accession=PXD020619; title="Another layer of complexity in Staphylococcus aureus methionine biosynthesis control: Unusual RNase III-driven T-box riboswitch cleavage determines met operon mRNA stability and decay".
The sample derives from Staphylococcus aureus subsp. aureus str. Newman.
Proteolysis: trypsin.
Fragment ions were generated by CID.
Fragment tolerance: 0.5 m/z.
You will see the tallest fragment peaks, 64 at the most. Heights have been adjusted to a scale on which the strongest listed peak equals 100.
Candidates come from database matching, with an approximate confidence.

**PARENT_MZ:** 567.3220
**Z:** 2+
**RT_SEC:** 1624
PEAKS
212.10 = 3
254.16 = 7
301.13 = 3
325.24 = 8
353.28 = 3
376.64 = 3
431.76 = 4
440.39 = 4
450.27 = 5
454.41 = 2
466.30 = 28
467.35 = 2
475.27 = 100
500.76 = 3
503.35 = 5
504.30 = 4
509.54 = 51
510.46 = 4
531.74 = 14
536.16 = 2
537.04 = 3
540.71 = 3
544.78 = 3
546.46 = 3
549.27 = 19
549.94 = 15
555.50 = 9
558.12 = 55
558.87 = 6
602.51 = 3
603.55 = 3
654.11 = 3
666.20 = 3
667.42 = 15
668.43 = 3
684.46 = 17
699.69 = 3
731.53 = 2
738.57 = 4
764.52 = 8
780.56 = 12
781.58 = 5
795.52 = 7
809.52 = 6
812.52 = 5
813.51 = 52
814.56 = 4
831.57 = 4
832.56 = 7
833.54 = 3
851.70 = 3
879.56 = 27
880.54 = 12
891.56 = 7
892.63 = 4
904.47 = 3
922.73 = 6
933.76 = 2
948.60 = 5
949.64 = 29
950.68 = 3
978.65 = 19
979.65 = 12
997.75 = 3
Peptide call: AIK(+8)EETELGK(+8) - firm, 99%
Mods: a heavy SILAC label on K3 and a heavy SILAC label on K10
Chemical formula: C36[13C]12H84N8[15N]4O18
Explained intensity: 52%
From protein: Adenylate kinase (adk, P65201)
Protein's organism: Staphylococcus aureus
Precursor neutral mass: 1132.629 Da
Annotation: 454.41 (y4); 466.30 (y8-H2O(2+)); 475.27 (y8(2+)); 555.50 (y5); 558.12 (precursor-H2O(2+)); 667.42 (y6-NH3); 668.43 (y6-NH3 isotope); 684.46 (y6); 795.52 (y7-H2O); 809.52 (b7); 813.51 (y7); 814.56 (y7 isotope); 922.73 (b8); 949.64 (y8); 950.68 (y8 isotope); 979.65 (b9)